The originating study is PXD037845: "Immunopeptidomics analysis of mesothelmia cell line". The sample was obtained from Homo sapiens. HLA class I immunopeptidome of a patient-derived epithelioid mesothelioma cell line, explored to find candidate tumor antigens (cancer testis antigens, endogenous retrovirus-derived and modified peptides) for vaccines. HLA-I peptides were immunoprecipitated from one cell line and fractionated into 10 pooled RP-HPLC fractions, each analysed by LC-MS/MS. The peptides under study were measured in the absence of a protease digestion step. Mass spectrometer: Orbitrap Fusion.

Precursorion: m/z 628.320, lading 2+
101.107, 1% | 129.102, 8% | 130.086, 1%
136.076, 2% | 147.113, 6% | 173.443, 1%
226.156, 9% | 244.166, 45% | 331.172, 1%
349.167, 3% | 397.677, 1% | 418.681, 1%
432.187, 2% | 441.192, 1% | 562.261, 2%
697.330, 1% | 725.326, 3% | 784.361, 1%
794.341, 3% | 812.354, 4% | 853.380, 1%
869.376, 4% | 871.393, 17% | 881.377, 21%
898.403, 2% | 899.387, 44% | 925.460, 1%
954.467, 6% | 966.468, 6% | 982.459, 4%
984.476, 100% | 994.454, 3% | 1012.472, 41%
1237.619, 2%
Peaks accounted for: {"y1 +K": 147.113, "y2 +P": 244.166, "y9": 925.460, "b3 +SSR": 331.172, "b6 +GSS": 562.261, "b7 +Y": 725.326, "b8 +S": 812.354, "b9 +S": 899.387, "b10 +I": 1012.472, "y1-H2O": 129.102, "y1-NH3": 130.086, "y2-H2O": 226.156, "b8-H2O": 794.341, "b8-H2O^2": 397.677, "b9-H2O": 881.377, "b9-H2O^2": 441.192, "b10-H2O": 994.454, "a7": 697.330, "a8": 784.361, "a9": 871.393, "a10": 984.476, "Imm-K": 101.107, "Imm-Y": 136.076}
Best hit: SSRGSSYSSIPK (near certain, 99%)
Formula: C52H86N16O20; Share of listed intensity explained: 91%; Bonds covered: 7 of 11; Protein match: Filamin-C (FLNC, Q14315); Location: 2619-2630; Species: Homo sapiens; Neutral mass: 1254.625 Da; Order not fixed by the main ion series: S1-R3, G4-S6